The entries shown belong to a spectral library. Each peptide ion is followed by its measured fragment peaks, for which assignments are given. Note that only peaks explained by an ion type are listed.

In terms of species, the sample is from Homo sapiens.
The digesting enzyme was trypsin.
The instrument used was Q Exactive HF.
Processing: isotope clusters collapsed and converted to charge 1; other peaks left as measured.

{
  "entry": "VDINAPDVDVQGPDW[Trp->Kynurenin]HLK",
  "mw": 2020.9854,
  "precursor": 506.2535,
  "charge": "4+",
  "mass_to_charge": [147.11, 158.09, 169.10, 185.09, 186.09, 187.11, 200.14, 201.12, 213.09, 215.10, 228.13, 229.12, 251.15, 260.20, 284.12, 285.16, 299.17, 312.15, 328.19, 330.13, 343.16, 397.25, 398.17, 414.20, 427.18, 428.72, 442.23, 483.74, 485.27, 496.24, 513.27, 526.25, 570.30, 587.33, 702.35, 799.40, 838.40, 856.43, 966.47, 967.46, 984.47, 1198.57],
  "RelativeIntensity": [16, 13, 16, 10, 26, 76, 7, 43, 62, 55, 38, 14, 12, 21, 7, 8, 11, 23, 10, 33, 33, 23, 6, 23, 64, 9, 20, 15, 6, 9, 36, 13, 11, 24, 16, 32, 16, 100, 9, 81, 6, 7],
  "annotation": ["y1", "int NA-CO", "int AP", "int PD-CO", "int NA", "a2", "int IN-CO", "int DI-CO", "int PD", "b2", "int IN", "int DI", "int HL", "y2", "int APD", "int VQG", "int INA", "int PDV", "b3", "int DVD", "int DIN", "y3", "int NAPD", "int DINA", "int PDVD", "y7(2+)", "b4", "y8-H2O(2+)", "a5", "b5-NH3", "b5", "int PDVDV", "y4-NH3", "y4", "y5", "y6", "y7-H2O", "y7", "y8-H2O", "y8-NH3", "y8", "y10"]
}
Estimated confidence: very likely

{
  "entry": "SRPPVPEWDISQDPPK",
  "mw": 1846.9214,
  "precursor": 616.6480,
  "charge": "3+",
  "mass_to_charge": [147.11, 159.09, 171.11, 219.63, 244.14, 244.17, 341.22, 509.32, 528.21, 537.31, 671.34, 735.41, 763.41, 784.41, 899.44, 1064.50, 1085.51],
  "RelativeIntensity": [11, 40, 5, 5, 11, 23, 100, 48, 15, 60, 30, 9, 31, 9, 16, 16, 9],
  "annotation": ["y1", "imm W", "y3(2+)", "b4(2+)", "b2", "y2", "y3", "a5", "int PEWD", "b5", "y6", "a7", "b7", "y7", "y8", "b9", "y9"]
}
Estimated confidence: near certain